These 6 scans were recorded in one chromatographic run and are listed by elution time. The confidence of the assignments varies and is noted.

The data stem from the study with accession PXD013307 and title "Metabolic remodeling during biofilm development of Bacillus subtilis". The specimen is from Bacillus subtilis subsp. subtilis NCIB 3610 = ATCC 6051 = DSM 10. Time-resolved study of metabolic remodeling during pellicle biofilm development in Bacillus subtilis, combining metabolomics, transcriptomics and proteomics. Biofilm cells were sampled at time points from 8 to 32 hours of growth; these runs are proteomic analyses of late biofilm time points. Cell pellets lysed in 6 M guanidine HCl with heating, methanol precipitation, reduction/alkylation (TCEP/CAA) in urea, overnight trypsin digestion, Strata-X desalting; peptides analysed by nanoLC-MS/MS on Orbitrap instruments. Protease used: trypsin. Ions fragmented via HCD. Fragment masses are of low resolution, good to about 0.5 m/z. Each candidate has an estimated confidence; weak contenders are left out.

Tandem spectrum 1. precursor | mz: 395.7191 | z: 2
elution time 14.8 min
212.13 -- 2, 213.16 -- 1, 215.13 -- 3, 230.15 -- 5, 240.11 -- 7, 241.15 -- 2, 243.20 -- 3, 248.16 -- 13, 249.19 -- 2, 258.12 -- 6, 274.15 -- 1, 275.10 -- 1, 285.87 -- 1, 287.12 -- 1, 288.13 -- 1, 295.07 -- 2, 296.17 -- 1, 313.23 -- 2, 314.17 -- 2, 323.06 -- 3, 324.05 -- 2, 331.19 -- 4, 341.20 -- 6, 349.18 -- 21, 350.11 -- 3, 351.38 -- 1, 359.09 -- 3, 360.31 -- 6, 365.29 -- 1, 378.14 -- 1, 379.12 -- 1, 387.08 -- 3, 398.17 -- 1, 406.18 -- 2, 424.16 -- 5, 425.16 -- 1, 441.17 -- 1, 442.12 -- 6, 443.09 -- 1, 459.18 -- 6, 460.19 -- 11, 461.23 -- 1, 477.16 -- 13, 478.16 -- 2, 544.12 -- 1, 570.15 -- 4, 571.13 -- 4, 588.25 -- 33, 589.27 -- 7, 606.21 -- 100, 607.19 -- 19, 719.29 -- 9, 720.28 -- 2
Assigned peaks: [(248.16, "y(2)+ +TK"), (349.18, "y(3)+ +T"), (477.16, "y(4)+ +Q"), (606.21, "y(5)+ +E"), (719.29, "y(6)+ +I"), (442.12, "b(4)+"), (331.19, "y(3)-H2O+"), (459.18, "y(4)-H2O+"), (460.19, "y(4)-NH3+"), (588.25, "y(5)-H2O+"), (424.16, "b(4)-H2O+"), (350.11, "y(3)+ 13C"), (443.09, "b(4)+ 13C"), (461.23, "y(4)-NH3+ 13C"), (478.16, "y(4)+ 13C"), (607.19, "y(5)+ 13C"), (720.28, "y(6)+ 13C")]
Best match: AIEQTTK
Confidence in the match: 0.90
Other possibilities: n/a
Modified residues: none
Matched intensity: 73%
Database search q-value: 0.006
Source protein: DEAD-box ATP-dependent RNA helicase CshA (cshA, P96614)
Protein positions: 355-361
Observed mass: 789.424 Da
Order not shown by the fragments: T6-K7

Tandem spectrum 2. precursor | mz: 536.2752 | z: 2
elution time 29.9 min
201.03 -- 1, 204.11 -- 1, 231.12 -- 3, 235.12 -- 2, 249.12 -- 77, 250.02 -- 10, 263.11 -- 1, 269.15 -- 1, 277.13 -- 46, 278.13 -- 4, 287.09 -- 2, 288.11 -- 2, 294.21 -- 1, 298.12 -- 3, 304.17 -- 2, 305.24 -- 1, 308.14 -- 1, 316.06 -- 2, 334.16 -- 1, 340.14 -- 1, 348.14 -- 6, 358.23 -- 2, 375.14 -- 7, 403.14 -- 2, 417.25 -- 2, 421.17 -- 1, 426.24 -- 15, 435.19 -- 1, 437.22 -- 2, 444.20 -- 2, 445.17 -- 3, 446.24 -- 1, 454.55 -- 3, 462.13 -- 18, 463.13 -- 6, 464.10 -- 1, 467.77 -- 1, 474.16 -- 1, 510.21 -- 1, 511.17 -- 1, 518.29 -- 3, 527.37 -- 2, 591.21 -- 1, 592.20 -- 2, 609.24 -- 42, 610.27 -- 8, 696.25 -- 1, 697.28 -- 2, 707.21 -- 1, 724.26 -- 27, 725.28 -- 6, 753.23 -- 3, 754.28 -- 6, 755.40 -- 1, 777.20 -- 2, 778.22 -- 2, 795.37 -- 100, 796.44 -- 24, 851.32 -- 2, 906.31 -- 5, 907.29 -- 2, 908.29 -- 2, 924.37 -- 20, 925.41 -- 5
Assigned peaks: [(609.24, "y(5)+"), (724.26, "y(6)+ +D"), (235.12, "b(2)+ +AY"), (348.14, "b(3)+ +L"), (754.28, "b(6)+ +DKY"), (592.20, "y(5)-NH3+"), (445.17, "b(4)-H2O+"), (908.29, "b(8)-NH3+"), (527.37, "prec-H2O++"), (446.24, "b(4)-H2O+ 13C"), (610.27, "y(5)+ 13C"), (725.28, "y(6)+ 13C"), (755.40, "b(6)+ 13C")]
Best match: AYLDKYGNK
Confidence in the match: 0.70
Other possibilities: n/a
Observed mass: 1070.536 Da

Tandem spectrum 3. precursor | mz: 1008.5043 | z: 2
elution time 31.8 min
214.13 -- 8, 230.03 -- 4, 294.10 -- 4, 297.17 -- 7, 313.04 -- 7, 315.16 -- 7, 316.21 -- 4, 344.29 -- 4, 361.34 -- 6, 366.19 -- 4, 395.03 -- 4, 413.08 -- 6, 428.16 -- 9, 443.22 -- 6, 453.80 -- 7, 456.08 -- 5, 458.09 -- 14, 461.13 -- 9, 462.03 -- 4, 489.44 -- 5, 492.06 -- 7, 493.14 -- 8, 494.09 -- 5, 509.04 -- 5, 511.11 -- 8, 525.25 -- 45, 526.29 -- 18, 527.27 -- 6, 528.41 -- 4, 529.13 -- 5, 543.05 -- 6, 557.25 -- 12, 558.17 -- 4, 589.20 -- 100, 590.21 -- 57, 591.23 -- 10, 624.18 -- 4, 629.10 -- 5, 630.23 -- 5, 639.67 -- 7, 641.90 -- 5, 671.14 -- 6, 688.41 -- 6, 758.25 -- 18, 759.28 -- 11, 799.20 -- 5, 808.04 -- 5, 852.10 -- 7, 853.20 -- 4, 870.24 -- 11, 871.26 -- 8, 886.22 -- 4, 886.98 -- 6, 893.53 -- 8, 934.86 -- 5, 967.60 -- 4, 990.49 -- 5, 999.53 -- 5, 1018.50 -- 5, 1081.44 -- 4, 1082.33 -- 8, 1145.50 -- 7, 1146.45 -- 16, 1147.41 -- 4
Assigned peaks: none made
Best match: unknown
Observed mass: 2014.994 Da

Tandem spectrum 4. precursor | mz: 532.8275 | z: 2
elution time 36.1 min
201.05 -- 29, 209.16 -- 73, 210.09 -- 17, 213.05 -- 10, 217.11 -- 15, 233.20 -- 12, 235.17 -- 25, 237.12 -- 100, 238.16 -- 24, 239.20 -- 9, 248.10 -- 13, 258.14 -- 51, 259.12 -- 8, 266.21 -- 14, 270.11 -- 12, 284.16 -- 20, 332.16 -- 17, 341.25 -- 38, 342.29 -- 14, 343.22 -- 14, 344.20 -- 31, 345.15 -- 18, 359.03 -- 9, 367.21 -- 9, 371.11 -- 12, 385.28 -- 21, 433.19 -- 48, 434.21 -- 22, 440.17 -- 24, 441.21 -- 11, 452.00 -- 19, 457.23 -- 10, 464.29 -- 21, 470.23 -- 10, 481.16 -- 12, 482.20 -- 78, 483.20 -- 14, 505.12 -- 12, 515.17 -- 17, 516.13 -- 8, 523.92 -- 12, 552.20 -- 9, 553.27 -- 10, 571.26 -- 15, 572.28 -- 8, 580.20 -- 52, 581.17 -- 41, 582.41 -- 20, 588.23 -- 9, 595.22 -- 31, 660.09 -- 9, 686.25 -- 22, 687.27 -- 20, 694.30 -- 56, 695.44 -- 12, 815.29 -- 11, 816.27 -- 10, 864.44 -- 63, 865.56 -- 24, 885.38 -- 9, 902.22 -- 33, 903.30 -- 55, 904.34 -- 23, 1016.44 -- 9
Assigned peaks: [(248.10, "y(2)+ +TK"), (385.28, "y(3)+ +H"), (482.20, "y(4)+ +P"), (595.22, "y(5)+ +L"), (694.30, "y(6)+ +V"), (864.44, "y(8)+ +GL"), (433.19, "y(8)++"), (201.05, "b(2)+ +SL"), (258.14, "b(3)+ +G"), (371.11, "b(4)+ +L"), (470.23, "b(5)+ +V"), (367.21, "y(3)-H2O+"), (464.29, "y(4)-H2O+"), (343.22, "a(4)+"), (523.92, "prec-H2O++"), (483.20, "y(4)+ 13C"), (695.44, "y(6)+ 13C"), (865.56, "y(8)+ 13C")]
Best match: SLGLVLPHTK
Confidence in the match: 0.99
Other possibilities: n/a
Modified residues: none
Matched intensity: 35%
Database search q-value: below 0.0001
Source protein: Polyketide synthase PksM (pksM, P40872)
Protein positions: 3076-3085
Observed mass: 1063.640 Da
Order not shown by the fragments: S1-L2, T9-K10

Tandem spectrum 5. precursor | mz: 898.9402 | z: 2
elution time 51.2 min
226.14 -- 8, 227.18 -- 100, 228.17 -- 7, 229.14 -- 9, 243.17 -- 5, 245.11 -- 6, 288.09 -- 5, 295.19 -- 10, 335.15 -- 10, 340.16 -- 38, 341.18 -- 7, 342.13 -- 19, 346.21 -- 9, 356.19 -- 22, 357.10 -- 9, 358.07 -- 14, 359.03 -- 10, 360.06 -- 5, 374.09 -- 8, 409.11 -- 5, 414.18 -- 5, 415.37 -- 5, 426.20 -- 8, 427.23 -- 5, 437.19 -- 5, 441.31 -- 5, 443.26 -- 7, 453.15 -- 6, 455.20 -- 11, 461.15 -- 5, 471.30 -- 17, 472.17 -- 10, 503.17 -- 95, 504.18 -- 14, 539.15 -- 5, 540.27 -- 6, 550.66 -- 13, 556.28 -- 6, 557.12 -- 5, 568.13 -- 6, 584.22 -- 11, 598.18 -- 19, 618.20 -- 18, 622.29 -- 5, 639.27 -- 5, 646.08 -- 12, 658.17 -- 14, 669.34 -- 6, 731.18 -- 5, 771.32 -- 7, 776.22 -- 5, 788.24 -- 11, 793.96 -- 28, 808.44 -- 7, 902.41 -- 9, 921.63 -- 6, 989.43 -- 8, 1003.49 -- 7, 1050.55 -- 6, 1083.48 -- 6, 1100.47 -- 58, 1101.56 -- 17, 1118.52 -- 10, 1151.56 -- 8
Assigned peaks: [(622.29, "y(5)+"), (808.44, "y(7)+ +AD"), (921.63, "y(8)+ +L"), (1050.55, "y(9)+ +E"), (1151.56, "y(10)+ +T"), (227.18, "b(2)+ +[Gln->pyro-Glu]-QD"), (374.09, "b(3)+ +F"), (461.15, "b(4)+ +S"), (646.08, "b(6)+ +NA"), (989.43, "b(9)+ +TEL"), (441.31, "y(4)-H2O+"), (356.19, "b(3)-H2O+"), (443.26, "b(4)-H2O+"), (618.20, "a(6)+"), (346.21, "y(3)+ or a(3)+")]
Best match: [Gln->pyro-Glu]-QDFSNATELADYLAKK
Confidence in the match: 0.99
Other possibilities: n/a
Modified residues: cyclisation to pyroglutamate on the N-terminus
Matched intensity: 27%
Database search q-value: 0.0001
Source protein: Argininosuccinate lyase (argH, O34858)
Protein positions: 362-377
Observed mass: 1795.866 Da
Order not shown by the fragments: Q1-D2, N5-A6, A10-D11, Y12-K16

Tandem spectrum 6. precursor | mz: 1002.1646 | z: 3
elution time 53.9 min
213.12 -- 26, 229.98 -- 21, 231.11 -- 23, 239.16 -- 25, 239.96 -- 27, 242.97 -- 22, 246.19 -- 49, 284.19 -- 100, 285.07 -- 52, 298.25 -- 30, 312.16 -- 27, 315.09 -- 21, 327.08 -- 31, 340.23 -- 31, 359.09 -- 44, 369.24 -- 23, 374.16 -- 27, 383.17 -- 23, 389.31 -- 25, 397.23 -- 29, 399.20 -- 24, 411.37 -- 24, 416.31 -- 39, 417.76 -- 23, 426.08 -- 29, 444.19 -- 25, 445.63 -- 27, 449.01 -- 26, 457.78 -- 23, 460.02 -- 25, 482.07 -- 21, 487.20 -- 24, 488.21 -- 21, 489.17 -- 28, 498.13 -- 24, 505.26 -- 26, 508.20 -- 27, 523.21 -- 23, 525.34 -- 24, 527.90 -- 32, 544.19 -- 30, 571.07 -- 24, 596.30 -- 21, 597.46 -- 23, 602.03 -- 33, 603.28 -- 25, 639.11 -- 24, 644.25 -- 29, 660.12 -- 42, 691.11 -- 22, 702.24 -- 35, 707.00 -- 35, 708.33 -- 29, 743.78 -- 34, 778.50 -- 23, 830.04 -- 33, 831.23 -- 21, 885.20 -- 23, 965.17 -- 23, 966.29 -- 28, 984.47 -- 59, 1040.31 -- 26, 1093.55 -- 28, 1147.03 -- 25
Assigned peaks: none made
Best match: no confident match
Observed mass: 3003.472 Da